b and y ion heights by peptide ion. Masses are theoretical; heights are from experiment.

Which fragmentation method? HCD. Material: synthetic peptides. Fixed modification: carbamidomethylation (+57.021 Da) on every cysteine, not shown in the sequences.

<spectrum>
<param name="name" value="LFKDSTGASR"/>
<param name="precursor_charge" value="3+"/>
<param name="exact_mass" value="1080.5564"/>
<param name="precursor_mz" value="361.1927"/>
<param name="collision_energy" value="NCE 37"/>
<peaks>
  <Peak x="167.10" relInt="2" label="y_3^2"/>
  <Peak x="175.12" relInt="65" label="y_1"/>
  <Peak x="246.13" relInt="3" label="y_5^2"/>
  <Peak x="261.16" relInt="2" label="b_2"/>
  <Peak x="262.15" relInt="41" label="y_2"/>
  <Peak x="333.19" relInt="23" label="y_3"/>
  <Peak x="390.21" relInt="100" label="y_4"/>
  <Peak x="411.21" relInt="6" label="y_8^2"/>
  <Peak x="491.26" relInt="19" label="y_5"/>
  <Peak x="504.28" relInt="2" label="b_4"/>
  <Peak x="578.29" relInt="75" label="y_6"/>
  <Peak x="693.32" relInt="89" label="y_7"/>
  <Peak x="821.41" relInt="5" label="y_8"/>
</peaks>
</spectrum>

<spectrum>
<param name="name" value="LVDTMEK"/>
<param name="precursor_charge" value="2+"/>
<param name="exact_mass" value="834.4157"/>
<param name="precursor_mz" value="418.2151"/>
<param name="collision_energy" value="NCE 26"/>
<peaks>
  <Peak x="147.11" relInt="8" label="y_1"/>
  <Peak x="213.16" relInt="15" label="b_2"/>
  <Peak x="276.16" relInt="9" label="y_2"/>
  <Peak x="328.19" relInt="2" label="b_3"/>
  <Peak x="407.20" relInt="5" label="y_3"/>
  <Peak x="508.24" relInt="15" label="y_4"/>
  <Peak x="623.27" relInt="100" label="y_5"/>
  <Peak x="722.34" relInt="37" label="y_6"/>
</peaks>
</spectrum>

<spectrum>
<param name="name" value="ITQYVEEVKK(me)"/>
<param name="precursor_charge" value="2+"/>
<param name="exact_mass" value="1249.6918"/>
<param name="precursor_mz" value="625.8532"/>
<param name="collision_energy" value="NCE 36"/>
<peaks>
  <Peak x="161.13" relInt="19" label="y_1"/>
  <Peak x="215.14" relInt="14" label="b_2"/>
  <Peak x="289.22" relInt="27" label="y_2"/>
  <Peak x="343.20" relInt="5" label="b_3"/>
  <Peak x="373.23" relInt="4" label="y_6^2"/>
  <Peak x="388.29" relInt="26" label="y_3"/>
  <Peak x="454.76" relInt="3" label="y_7^2"/>
  <Peak x="506.26" relInt="3" label="b_4"/>
  <Peak x="517.33" relInt="25" label="y_4"/>
  <Peak x="518.79" relInt="3" label="y_8^2"/>
  <Peak x="569.31" relInt="11" label="y_9^2"/>
  <Peak x="646.38" relInt="49" label="y_5"/>
  <Peak x="745.45" relInt="64" label="y_6"/>
  <Peak x="908.51" relInt="100" label="y_7"/>
  <Peak x="1036.57" relInt="36" label="y_8"/>
  <Peak x="1137.61" relInt="20" label="y_9"/>
</peaks>
</spectrum>

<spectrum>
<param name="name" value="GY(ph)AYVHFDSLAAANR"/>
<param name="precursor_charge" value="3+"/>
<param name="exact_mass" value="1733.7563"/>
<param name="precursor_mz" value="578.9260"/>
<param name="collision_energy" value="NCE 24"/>
<peaks>
  <Peak x="175.12" relInt="4" label="y_1"/>
  <Peak x="251.64" relInt="9" label="y_5^2"/>
  <Peak x="289.16" relInt="5" label="y_2"/>
  <Peak x="301.06" relInt="25" label="b_2"/>
  <Peak x="308.18" relInt="4" label="y_6^2"/>
  <Peak x="351.70" relInt="1" label="y_7^2"/>
  <Peak x="360.20" relInt="23" label="y_3"/>
  <Peak x="372.10" relInt="14" label="b_3"/>
  <Peak x="386.15" relInt="12" label="b_6^2"/>
  <Peak x="431.24" relInt="67" label="y_4"/>
  <Peak x="459.68" relInt="4" label="b_7^2"/>
  <Peak x="502.27" relInt="100" label="y_5"/>
  <Peak x="517.19" relInt="27" label="b_8^2"/>
  <Peak x="535.16" relInt="4" label="b_4"/>
  <Peak x="551.28" relInt="19" label="y_10^2"/>
  <Peak x="560.71" relInt="29" label="b_9^2"/>
  <Peak x="600.81" relInt="11" label="y_11^2"/>
  <Peak x="615.36" relInt="12" label="y_6"/>
  <Peak x="617.25" relInt="12" label="b_10^2"/>
  <Peak x="634.23" relInt="4" label="b_5"/>
  <Peak x="652.77" relInt="17" label="b_11^2"/>
  <Peak x="682.34" relInt="22" label="y_12^2"/>
  <Peak x="688.29" relInt="5" label="b_12^2"/>
  <Peak x="702.39" relInt="18" label="y_7"/>
  <Peak x="717.86" relInt="45" label="y_13^2"/>
  <Peak x="771.29" relInt="7" label="b_6"/>
  <Peak x="817.42" relInt="11" label="y_8"/>
  <Peak x="839.37" relInt="3" label="y_14^2"/>
  <Peak x="964.48" relInt="9" label="y_9"/>
  <Peak x="1033.38" relInt="7" label="b_8"/>
  <Peak x="1120.41" relInt="23" label="b_9"/>
  <Peak x="1233.50" relInt="4" label="b_10"/>
</peaks>
</spectrum>

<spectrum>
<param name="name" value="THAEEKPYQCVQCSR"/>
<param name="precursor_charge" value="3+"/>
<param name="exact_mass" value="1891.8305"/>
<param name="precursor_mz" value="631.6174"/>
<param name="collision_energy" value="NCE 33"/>
<peaks>
  <Peak x="175.12" relInt="5" label="y_1"/>
  <Peak x="239.11" relInt="100" label="b_2"/>
  <Peak x="262.15" relInt="4" label="y_2"/>
  <Peak x="310.15" relInt="19" label="b_3"/>
  <Peak x="397.20" relInt="2" label="b_7^2"/>
  <Peak x="422.18" relInt="11" label="y_3"/>
  <Peak x="439.19" relInt="7" label="b_4"/>
  <Peak x="469.20" relInt="1" label="y_7^2"/>
  <Peak x="478.73" relInt="3" label="b_8^2"/>
  <Peak x="542.76" relInt="1" label="b_9^2"/>
  <Peak x="550.24" relInt="26" label="y_4"/>
  <Peak x="568.24" relInt="9" label="b_5"/>
  <Peak x="599.26" relInt="18" label="y_9^2"/>
  <Peak x="622.77" relInt="3" label="b_10^2"/>
  <Peak x="649.31" relInt="19" label="y_5"/>
  <Peak x="663.31" relInt="14" label="y_10^2"/>
  <Peak x="696.33" relInt="3" label="b_6"/>
  <Peak x="727.83" relInt="8" label="y_11^2"/>
  <Peak x="792.35" relInt="10" label="y_12^2"/>
  <Peak x="809.34" relInt="35" label="y_6"/>
  <Peak x="827.87" relInt="50" label="y_13^2"/>
  <Peak x="937.40" relInt="19" label="y_7"/>
  <Peak x="1100.46" relInt="9" label="y_8"/>
  <Peak x="1197.51" relInt="50" label="y_9"/>
  <Peak x="1325.61" relInt="1" label="y_10"/>
</peaks>
</spectrum>

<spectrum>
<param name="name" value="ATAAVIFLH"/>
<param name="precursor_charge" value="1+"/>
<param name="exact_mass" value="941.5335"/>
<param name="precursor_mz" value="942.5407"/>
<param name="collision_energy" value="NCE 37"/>
<peaks>
  <Peak x="156.08" relInt="100" label="y_1"/>
  <Peak x="173.09" relInt="8" label="b_2"/>
  <Peak x="244.13" relInt="32" label="b_3"/>
  <Peak x="269.16" relInt="25" label="y_2"/>
  <Peak x="315.17" relInt="71" label="b_4"/>
  <Peak x="414.23" relInt="42" label="b_5"/>
  <Peak x="416.23" relInt="13" label="y_3"/>
  <Peak x="527.32" relInt="7" label="b_6"/>
  <Peak x="529.31" relInt="5" label="y_4"/>
</peaks>
</spectrum>

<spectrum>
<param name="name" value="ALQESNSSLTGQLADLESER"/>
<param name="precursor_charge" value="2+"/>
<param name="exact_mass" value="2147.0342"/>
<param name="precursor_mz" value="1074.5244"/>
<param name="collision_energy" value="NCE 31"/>
<peaks>
  <Peak x="175.12" relInt="36" label="y_1"/>
  <Peak x="185.13" relInt="26" label="b_2"/>
  <Peak x="304.16" relInt="12" label="y_2"/>
  <Peak x="313.19" relInt="32" label="b_3"/>
  <Peak x="391.19" relInt="61" label="y_3"/>
  <Peak x="442.23" relInt="20" label="b_4"/>
  <Peak x="520.24" relInt="38" label="y_4"/>
  <Peak x="529.26" relInt="7" label="b_5"/>
  <Peak x="633.32" relInt="78" label="y_5"/>
  <Peak x="643.30" relInt="6" label="b_6"/>
  <Peak x="730.34" relInt="16" label="b_7"/>
  <Peak x="748.35" relInt="57" label="y_6"/>
  <Peak x="817.37" relInt="3" label="b_8"/>
  <Peak x="819.38" relInt="68" label="y_7"/>
  <Peak x="918.43" relInt="2" label="y_17^2"/>
  <Peak x="930.45" relInt="3" label="b_9"/>
  <Peak x="932.47" relInt="55" label="y_8"/>
  <Peak x="1031.50" relInt="5" label="b_10"/>
  <Peak x="1060.53" relInt="14" label="y_9"/>
  <Peak x="1117.55" relInt="92" label="y_10"/>
  <Peak x="1218.60" relInt="100" label="y_11"/>
  <Peak x="1329.66" relInt="4" label="b_13"/>
  <Peak x="1331.68" relInt="35" label="y_12"/>
  <Peak x="1400.70" relInt="5" label="b_14"/>
  <Peak x="1418.71" relInt="44" label="y_13"/>
  <Peak x="1505.74" relInt="33" label="y_14"/>
  <Peak x="1619.79" relInt="23" label="y_15"/>
  <Peak x="1706.82" relInt="27" label="y_16"/>
  <Peak x="1835.86" relInt="10" label="y_17"/>
</peaks>
</spectrum>

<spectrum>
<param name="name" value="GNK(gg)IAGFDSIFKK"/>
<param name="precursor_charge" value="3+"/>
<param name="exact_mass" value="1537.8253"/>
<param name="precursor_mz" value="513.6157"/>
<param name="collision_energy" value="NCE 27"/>
<peaks>
  <Peak x="147.11" relInt="28" label="y_1"/>
  <Peak x="172.07" relInt="23" label="b_2"/>
  <Peak x="275.21" relInt="14" label="y_2"/>
  <Peak x="311.70" relInt="28" label="y_5^2"/>
  <Peak x="369.21" relInt="23" label="y_6^2"/>
  <Peak x="414.21" relInt="58" label="b_3"/>
  <Peak x="422.28" relInt="41" label="y_3"/>
  <Peak x="442.75" relInt="24" label="y_7^2"/>
  <Peak x="459.23" relInt="7" label="b_8^2"/>
  <Peak x="471.26" relInt="58" label="y_8^2"/>
  <Peak x="506.78" relInt="99" label="y_9^2"/>
  <Peak x="527.29" relInt="29" label="b_4"/>
  <Peak x="535.36" relInt="23" label="y_4"/>
  <Peak x="563.32" relInt="100" label="y_10^2"/>
  <Peak x="598.33" relInt="19" label="b_5"/>
  <Peak x="622.39" relInt="50" label="y_5"/>
  <Peak x="655.35" relInt="29" label="b_6"/>
  <Peak x="684.39" relInt="76" label="y_11^2"/>
  <Peak x="737.42" relInt="88" label="y_6"/>
  <Peak x="741.41" relInt="9" label="y_12^2"/>
  <Peak x="884.49" relInt="17" label="y_7"/>
  <Peak x="917.45" relInt="8" label="b_8"/>
  <Peak x="941.51" relInt="56" label="y_8"/>
  <Peak x="1004.48" relInt="8" label="b_9"/>
  <Peak x="1012.55" relInt="37" label="y_9"/>
</peaks>
</spectrum>

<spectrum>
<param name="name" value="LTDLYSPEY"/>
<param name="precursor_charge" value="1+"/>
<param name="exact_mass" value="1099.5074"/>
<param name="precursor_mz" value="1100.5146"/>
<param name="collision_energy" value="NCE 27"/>
<peaks>
  <Peak x="215.14" relInt="3" label="b_2"/>
  <Peak x="311.12" relInt="5" label="y_2"/>
  <Peak x="330.17" relInt="38" label="b_3"/>
  <Peak x="408.18" relInt="100" label="y_3"/>
  <Peak x="443.25" relInt="17" label="b_4"/>
  <Peak x="495.21" relInt="54" label="y_4"/>
  <Peak x="606.31" relInt="10" label="b_5"/>
  <Peak x="658.27" relInt="3" label="y_5"/>
  <Peak x="693.35" relInt="16" label="b_6"/>
  <Peak x="790.40" relInt="2" label="b_7"/>
  <Peak x="919.44" relInt="2" label="b_8"/>
</peaks>
</spectrum>

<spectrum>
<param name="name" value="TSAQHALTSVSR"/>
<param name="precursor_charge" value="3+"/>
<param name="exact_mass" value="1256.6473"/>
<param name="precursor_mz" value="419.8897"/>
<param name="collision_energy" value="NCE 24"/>
<peaks>
  <Peak x="175.12" relInt="2" label="y_1"/>
  <Peak x="189.09" relInt="26" label="b_2"/>
  <Peak x="224.63" relInt="2" label="y_4^2"/>
  <Peak x="262.15" relInt="9" label="y_2"/>
  <Peak x="263.12" relInt="4" label="b_5^2"/>
  <Peak x="275.15" relInt="5" label="y_5^2"/>
  <Peak x="298.64" relInt="7" label="b_6^2"/>
  <Peak x="355.19" relInt="4" label="b_7^2"/>
  <Peak x="361.22" relInt="9" label="y_3"/>
  <Peak x="405.71" relInt="3" label="b_8^2"/>
  <Peak x="435.74" relInt="30" label="y_8^2"/>
  <Peak x="448.25" relInt="32" label="y_4"/>
  <Peak x="499.77" relInt="7" label="y_9^2"/>
  <Peak x="525.24" relInt="3" label="b_5"/>
  <Peak x="535.29" relInt="98" label="y_10^2"/>
  <Peak x="549.30" relInt="45" label="y_5"/>
  <Peak x="578.81" relInt="100" label="y_11^2"/>
  <Peak x="596.28" relInt="8" label="b_6"/>
  <Peak x="662.38" relInt="19" label="y_6"/>
  <Peak x="709.36" relInt="5" label="b_7"/>
  <Peak x="733.42" relInt="13" label="y_7"/>
  <Peak x="870.48" relInt="7" label="y_8"/>
</peaks>
</spectrum>